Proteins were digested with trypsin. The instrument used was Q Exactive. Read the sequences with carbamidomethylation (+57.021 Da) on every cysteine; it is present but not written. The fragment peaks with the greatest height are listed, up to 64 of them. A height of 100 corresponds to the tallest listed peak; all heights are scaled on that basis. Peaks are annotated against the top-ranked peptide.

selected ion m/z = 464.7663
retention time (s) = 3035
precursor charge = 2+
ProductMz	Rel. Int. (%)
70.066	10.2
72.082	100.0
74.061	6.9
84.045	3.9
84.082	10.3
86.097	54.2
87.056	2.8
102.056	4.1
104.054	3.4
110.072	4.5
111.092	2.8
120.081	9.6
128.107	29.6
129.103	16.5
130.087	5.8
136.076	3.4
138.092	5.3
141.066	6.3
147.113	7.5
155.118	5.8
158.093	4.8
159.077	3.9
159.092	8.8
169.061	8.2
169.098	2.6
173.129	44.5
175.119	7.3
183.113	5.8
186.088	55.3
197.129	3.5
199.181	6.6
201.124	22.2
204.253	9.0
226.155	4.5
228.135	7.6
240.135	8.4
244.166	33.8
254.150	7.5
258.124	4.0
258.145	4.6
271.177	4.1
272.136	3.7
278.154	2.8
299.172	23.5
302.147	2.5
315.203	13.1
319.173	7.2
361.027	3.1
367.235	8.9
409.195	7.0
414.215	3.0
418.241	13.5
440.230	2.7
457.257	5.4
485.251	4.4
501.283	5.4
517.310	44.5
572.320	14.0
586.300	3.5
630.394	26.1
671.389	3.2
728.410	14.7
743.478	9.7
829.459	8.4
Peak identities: y1 (147.11), y2 (244.17), y3 (315.20), y4 (501.28), y5 (572.32), y6 (671.39), y7 (728.41), y8 (829.46), b2 (201.12), b3 (258.15), y1-18 (129.10), y1-17 (130.09), y2-18 (226.16), b2-18 (183.11), b3-18 (240.14), a2 (173.13), internal TG-18 (141.07), internal TG (159.08), internal AP (169.10), internal GVA (228.14), internal AW (258.12), internal GVAW (414.22), immonium P (70.07), immonium V (72.08), immonium T (74.06), immonium K-17 (84.08), immonium W (159.09)
Candidate: VTGVAWAPK (0.99)
Precursor mass error: +0.3 ppm
Share of listed intensity explained: 48%
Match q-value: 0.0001
Stretches of unproven order: none
Probably co-isolated: ANLIVVGSR (2+), giving y1 (175.12), b2 (186.09), b3 (299.17), y3 (319.17), y4 (418.24), y5 (517.31), y6 (630.39), y7 (743.48)